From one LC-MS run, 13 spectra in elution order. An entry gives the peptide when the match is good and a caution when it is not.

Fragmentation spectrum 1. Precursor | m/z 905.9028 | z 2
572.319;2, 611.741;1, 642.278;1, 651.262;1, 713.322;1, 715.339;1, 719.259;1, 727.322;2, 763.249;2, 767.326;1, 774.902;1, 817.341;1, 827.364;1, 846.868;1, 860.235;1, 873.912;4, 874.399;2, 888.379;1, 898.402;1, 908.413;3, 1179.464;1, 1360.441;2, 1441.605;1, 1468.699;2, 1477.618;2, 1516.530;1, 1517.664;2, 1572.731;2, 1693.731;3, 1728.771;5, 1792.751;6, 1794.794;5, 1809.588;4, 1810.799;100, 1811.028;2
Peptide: no confident match

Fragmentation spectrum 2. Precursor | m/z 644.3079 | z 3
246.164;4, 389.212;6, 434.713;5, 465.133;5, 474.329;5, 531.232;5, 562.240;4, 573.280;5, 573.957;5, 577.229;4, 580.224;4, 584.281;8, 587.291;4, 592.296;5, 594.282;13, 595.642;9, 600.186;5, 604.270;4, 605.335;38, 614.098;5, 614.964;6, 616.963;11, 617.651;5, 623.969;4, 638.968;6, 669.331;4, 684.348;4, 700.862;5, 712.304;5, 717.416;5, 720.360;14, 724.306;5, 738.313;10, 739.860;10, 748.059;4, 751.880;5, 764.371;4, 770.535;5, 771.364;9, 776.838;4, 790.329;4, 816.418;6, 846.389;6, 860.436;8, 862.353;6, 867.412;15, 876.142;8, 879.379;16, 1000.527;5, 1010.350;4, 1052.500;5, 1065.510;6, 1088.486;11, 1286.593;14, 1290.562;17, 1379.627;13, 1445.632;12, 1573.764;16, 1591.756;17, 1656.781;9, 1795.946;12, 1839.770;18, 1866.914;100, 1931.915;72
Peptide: MKLVM[+31.9898]EDGKM[+15.9949]DPVAYR
Assignment confidence: unlikely, 25%
Other candidates: M[+31.9898]KLVMEDGKM[+15.9949]DPVAYR - unlikely, 15%
Ions assigned under the best match:
605.335	y5
879.379	b7
867.412	y7
720.360	y6
584.281	y10^2+
862.353	b7-17
712.304	b12^2+
1052.500	y9
764.371	b6

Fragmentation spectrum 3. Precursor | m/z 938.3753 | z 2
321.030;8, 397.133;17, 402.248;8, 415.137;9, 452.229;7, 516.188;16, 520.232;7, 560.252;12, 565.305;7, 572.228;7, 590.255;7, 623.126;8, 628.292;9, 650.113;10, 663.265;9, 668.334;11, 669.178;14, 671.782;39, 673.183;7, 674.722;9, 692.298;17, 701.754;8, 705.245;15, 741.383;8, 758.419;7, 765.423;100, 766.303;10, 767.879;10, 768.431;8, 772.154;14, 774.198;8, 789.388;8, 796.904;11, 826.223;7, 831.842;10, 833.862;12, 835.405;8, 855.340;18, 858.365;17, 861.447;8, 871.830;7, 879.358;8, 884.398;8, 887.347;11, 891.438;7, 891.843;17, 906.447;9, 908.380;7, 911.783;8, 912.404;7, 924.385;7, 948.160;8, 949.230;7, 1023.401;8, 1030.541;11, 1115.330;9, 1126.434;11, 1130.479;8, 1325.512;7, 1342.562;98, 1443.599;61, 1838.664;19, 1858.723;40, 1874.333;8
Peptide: ESSETPDQFM[+31.9898]TADETR
Assignment confidence: possible, 40%
Ions assigned:
1342.562	y11
1443.599	y12
671.782	y11^2+
855.340	y7
516.188	b5-18
663.265	y11-17^2+
1130.479	y9
1325.512	y11-17
520.232	y4

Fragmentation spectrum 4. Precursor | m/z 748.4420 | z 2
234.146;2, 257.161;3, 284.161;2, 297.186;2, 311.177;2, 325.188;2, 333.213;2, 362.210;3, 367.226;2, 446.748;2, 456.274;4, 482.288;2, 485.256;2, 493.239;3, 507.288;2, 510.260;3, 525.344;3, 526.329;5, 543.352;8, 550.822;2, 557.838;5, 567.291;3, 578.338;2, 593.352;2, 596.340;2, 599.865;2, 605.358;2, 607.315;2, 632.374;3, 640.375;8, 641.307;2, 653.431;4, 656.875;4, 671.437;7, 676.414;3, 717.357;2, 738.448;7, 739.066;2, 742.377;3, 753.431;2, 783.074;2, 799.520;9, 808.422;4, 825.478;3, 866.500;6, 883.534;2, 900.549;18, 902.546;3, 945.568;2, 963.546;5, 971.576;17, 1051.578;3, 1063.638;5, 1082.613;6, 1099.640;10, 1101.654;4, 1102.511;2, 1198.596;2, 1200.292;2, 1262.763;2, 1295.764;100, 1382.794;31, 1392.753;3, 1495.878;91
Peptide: LSPVQATQKPLVSK
Assignment confidence: confident, 99%
Calculated monoisotopic mass: 1494.8770 Da | Species: Homo sapiens | Order not fixed by the main ion series: T7-Q8, P10-L11, S13-K14
Ions assigned:
1295.764	y12
1495.878	parent
1382.794	y13
900.549	y8
971.576	y9
1099.640	y10
543.352	y5
671.437	y6
1082.613	y10-17
526.329	y5-17
808.422	b8-17
653.431	y6-18
525.344	y5-18
257.161	internal QK
234.146	y2
578.338	b6-18
507.288	b5-18
599.865	y11^2+
1262.763	b12
284.161	internal SPV
596.340	b6
333.213	y3
883.534	y8-17
325.188	internal PVQ

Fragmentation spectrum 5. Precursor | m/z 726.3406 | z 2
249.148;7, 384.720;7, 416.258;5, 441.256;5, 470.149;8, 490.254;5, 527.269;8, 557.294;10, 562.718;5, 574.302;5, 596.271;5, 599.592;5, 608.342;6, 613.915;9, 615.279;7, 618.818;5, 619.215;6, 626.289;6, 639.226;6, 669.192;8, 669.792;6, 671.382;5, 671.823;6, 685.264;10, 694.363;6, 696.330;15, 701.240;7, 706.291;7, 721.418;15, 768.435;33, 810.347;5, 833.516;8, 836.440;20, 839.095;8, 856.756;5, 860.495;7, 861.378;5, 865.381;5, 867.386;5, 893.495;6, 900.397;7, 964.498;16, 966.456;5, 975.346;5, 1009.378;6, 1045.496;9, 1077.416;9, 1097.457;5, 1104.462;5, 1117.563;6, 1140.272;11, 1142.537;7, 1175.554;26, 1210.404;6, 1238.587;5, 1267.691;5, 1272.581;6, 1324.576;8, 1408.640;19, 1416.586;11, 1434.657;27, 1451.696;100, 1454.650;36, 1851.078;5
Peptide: LYDEM[+31.9898]PPSALQR
Assignment confidence: possible, 40%
Ions assigned:
768.435	y7
1175.554	y10
557.294	y5-17
384.720	y7^2+
669.792	y11^2+
671.382	y6
416.258	y3

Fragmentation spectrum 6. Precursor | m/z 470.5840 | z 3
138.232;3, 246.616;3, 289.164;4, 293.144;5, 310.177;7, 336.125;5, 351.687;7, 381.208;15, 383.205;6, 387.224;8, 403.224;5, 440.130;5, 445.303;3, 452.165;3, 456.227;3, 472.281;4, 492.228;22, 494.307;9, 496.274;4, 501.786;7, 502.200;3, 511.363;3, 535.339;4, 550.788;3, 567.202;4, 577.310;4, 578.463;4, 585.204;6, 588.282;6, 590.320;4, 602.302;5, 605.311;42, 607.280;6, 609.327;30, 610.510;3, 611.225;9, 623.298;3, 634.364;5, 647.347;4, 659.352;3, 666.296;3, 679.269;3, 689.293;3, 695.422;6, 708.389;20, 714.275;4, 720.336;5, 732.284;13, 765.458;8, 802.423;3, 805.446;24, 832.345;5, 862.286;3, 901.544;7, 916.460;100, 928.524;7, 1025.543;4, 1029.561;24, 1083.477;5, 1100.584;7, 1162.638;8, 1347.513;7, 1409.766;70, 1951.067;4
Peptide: [-18.0106]-ESHRLPVDIAYK
Assignment confidence: likely, 75%
Ions assigned:
916.460	b8
605.311	b5
609.327	y5
805.446	y7
1029.561	b9
492.228	b4
708.389	y6
381.208	y3
494.307	y4
351.687	b6^2+
310.177	y2
1100.584	b10
588.282	b5-17
336.125	b3
293.144	y2-17
403.224	y7^2+
496.274	internal PVDIA
246.616	b4^2+
550.788	b10^2+

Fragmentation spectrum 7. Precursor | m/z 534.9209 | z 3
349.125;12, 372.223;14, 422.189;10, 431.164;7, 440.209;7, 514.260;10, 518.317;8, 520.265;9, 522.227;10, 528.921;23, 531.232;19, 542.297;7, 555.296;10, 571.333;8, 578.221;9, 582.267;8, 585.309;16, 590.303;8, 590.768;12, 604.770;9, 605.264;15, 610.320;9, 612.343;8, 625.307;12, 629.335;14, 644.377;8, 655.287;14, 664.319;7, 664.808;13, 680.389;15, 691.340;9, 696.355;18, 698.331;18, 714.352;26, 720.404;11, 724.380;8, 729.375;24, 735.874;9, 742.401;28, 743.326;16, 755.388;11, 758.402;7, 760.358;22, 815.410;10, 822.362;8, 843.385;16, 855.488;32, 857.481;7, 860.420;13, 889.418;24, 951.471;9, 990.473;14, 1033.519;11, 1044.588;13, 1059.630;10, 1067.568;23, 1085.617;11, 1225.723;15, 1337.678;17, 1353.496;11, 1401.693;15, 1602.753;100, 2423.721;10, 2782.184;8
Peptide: NRKDAEEW[+31.9898]FFTK
Assignment confidence: possible, 40%
Ions assigned:
1602.753	parent
714.352	b6
889.418	y6
528.921	parent-18^3+
760.358	y5
531.232	b8^2+
696.355	b6-18
585.309	b5
843.385	b7
743.326	y5-17
522.227	b8-18^2+
604.770	b9^2+
542.297	y4

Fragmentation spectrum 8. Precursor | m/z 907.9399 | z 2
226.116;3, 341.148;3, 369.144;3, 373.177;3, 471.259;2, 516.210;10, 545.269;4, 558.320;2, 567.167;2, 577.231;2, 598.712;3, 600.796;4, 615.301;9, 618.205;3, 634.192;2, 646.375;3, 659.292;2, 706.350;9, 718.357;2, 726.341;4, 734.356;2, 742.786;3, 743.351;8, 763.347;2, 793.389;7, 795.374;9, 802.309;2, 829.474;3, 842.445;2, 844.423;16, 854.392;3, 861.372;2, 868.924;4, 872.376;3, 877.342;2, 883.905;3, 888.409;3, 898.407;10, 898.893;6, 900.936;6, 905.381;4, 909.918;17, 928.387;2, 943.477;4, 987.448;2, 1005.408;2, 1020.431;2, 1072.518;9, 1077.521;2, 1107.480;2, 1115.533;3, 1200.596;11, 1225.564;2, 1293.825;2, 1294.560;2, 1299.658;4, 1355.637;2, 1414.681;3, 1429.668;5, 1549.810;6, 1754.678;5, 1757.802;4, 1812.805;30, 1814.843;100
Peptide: D[-18.0106]DGVFVQEVTQNSPAAR
Assignment confidence: unlikely, 20%
Other candidates: DD[-18.0106]GVFVQEVTQNSPAAR - unlikely, 20%
Ions assigned under the best match:
844.423	y8
1200.596	y11
516.210	b5
1072.518	y10
793.389	y15-17^2+
1299.658	y12
943.477	y9
600.796	y11^2+
726.341	y7-17
872.376	b8
369.144	b4

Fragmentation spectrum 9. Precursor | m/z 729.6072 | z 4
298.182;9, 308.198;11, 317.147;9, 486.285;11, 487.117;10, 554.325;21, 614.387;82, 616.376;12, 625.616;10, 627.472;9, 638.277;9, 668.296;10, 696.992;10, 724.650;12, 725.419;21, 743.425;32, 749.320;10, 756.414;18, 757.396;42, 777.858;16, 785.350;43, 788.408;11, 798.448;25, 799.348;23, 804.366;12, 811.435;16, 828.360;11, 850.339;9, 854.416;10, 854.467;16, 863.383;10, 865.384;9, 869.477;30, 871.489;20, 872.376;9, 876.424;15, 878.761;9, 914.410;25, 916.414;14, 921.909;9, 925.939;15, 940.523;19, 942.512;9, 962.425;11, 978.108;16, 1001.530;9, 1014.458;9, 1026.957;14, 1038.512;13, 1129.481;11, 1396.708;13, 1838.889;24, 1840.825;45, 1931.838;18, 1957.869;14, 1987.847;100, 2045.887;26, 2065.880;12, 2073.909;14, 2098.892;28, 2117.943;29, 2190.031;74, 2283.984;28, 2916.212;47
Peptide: LKPNTPFAATSSM[+15.9949]GLETEEQEPSIIGK with an aluminium ion in place of three protons (+23.958 Da) (unlocalised)
Assignment confidence: possible, 40%
Ions assigned:
614.387	y6
743.425	y7
869.477	b8
2117.943	y20
2283.984	b21-18
798.448	b7
554.325	b5
725.419	y7-18
871.489	y8
940.523	b9
854.467	y8-17
1957.869	y18-18
1014.458	b19-17^2+

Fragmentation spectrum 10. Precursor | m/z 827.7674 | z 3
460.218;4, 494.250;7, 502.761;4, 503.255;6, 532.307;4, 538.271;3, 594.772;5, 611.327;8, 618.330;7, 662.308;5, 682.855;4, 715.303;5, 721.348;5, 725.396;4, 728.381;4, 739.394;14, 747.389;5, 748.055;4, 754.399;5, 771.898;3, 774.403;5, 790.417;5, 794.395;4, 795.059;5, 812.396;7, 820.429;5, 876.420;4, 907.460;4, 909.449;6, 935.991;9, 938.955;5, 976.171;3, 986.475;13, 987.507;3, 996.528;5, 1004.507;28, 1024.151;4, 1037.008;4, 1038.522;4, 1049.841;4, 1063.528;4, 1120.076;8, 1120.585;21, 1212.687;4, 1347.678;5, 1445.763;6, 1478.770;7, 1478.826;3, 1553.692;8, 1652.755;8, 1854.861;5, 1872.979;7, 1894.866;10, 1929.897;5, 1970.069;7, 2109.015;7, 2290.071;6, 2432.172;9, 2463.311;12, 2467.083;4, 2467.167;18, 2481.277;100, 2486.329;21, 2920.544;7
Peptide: LEGPDVSLKGPGVDLPSVNLSM[+15.9949]P[+15.9949]K
Assignment confidence: unlikely, 30%
Ions assigned:
2481.277	parent
1004.507	y9
739.394	b15^2+
935.991	y18^2+
1120.076	y22^2+
494.250	y9-17^2+
1970.069	y19
1347.678	b14-17
996.528	b10
721.348	y6
820.429	y7
907.460	y8
502.761	y9^2+
682.855	b14^2+
771.898	y15^2+

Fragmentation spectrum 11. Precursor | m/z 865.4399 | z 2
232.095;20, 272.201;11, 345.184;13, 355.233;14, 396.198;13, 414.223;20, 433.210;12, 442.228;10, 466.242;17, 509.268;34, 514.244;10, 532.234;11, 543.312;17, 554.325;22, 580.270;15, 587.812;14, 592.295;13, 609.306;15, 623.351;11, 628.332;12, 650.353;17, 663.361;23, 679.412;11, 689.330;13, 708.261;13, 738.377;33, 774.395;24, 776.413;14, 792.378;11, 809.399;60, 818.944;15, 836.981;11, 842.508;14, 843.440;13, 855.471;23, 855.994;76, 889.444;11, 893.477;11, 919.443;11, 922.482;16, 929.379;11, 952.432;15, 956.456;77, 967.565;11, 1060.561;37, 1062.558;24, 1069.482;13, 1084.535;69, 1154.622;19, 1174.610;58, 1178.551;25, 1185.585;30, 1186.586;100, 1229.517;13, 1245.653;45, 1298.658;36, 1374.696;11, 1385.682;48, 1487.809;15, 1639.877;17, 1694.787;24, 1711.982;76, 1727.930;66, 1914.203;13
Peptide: SGSLSLTQFADM[+31.9898]ISLK
Assignment confidence: probable, 85%
Calculated monoisotopic mass: 1728.8604 Da | Species: Homo sapiens | Order not fixed by the main ion series: S1-S3, M12-K16
Ions assigned:
1084.535	y9
809.399	y7
1385.682	y12
1298.658	y11
738.377	y6
1185.585	y10
774.395	b8
232.095	b3
628.332	b7-18
623.351	y5
792.378	y7-17

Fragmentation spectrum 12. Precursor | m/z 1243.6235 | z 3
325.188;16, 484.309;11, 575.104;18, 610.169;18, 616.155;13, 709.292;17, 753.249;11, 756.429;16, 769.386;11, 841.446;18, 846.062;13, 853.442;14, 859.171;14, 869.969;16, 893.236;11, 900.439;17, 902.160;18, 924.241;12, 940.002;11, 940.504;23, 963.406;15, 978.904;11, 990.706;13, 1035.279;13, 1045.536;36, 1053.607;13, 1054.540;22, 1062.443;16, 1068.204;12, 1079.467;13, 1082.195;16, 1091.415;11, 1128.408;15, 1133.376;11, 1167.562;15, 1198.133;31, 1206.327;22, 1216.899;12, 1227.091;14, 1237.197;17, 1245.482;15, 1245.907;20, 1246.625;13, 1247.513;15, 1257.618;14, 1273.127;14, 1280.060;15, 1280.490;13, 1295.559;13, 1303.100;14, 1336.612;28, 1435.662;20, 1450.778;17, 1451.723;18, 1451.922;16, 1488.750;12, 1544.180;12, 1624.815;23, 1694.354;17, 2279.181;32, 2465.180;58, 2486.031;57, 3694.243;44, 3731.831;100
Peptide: none found

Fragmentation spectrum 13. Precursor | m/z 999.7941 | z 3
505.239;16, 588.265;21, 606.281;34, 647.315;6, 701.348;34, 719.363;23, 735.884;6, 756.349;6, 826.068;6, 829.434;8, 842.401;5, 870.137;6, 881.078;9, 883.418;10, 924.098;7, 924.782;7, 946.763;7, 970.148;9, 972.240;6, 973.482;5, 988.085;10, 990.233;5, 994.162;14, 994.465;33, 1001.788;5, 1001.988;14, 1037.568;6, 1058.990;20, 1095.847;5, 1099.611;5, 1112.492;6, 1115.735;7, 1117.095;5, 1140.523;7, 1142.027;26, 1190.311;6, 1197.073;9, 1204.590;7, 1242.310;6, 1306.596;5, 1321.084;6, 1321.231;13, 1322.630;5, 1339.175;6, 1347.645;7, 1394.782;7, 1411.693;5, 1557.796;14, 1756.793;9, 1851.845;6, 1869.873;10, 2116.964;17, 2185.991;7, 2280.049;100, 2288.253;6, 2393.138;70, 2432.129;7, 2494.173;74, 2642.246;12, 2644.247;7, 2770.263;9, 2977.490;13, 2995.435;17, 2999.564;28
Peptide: no confident match

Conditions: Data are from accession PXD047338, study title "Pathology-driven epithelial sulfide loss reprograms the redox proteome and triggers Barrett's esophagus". The material is from Homo sapiens. Digestion: trypsin. The data come from timsTOF Pro 2.